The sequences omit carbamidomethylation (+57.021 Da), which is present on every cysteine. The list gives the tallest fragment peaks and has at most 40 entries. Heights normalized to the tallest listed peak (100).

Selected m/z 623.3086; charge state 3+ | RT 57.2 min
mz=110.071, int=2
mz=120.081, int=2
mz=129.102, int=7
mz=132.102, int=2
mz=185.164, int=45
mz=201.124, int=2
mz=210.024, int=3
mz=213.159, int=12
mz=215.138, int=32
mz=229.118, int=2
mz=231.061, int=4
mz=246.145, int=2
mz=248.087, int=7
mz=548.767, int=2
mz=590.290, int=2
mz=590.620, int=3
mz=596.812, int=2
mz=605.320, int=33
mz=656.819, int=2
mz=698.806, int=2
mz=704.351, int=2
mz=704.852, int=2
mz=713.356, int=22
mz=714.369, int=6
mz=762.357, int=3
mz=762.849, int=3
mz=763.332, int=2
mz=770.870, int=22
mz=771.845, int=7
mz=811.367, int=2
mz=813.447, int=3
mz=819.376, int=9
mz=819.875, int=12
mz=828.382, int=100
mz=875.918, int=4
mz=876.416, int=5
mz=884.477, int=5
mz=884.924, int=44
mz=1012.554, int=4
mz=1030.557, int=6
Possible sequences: {"VLDDTN[Deamidated]HERERLEQL": "85%"}
Modified residues: deamidation on N6
Molecular formula: C77H126N24O30
Calculated monoisotopic mass: 1866.9072 Da
Precursor error: -1.7 ppm
Matched intensity: 77%
Bond coverage: 6 of 14
Order not fixed by the main ion series: T5-N6, H7-Q14
Assigned peaks: 110.07 immonium H | 132.10 y1 | 185.16 a2 | 201.12 internal LD-CO | 213.16 b2 | 229.12 internal LD | 231.06 internal DD | 590.29 y14³⁺ | 590.62 y14³⁺ isotope | 605.32 y9²⁺ | 704.35 y11-H2O²⁺ | 704.85 y11-H2O²⁺ isotope | 713.36 y11²⁺ | 762.36 y12-NH3²⁺ | 770.87 y12²⁺ | 819.38 y13-H2O²⁺ | 819.88 y13-NH3²⁺ | 828.38 y13²⁺ | 875.92 y14-H2O²⁺ | 876.42 y14-NH3²⁺ | 884.92 y14²⁺

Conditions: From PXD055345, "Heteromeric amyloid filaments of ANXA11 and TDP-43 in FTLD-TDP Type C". The sample was prepared from Homo sapiens. Conditions of this sample: material: prefrontal cortex, sarkosyl-insoluble filament extract; clinical group: FTLD-TDP type C; extract: sarkosyl-insoluble, chymotrypsin digest; fraction: 1. Digestion: chymotrypsin. Tandem mass spectra were obtained on Q Exactive Plus by means of HCD fragmentation.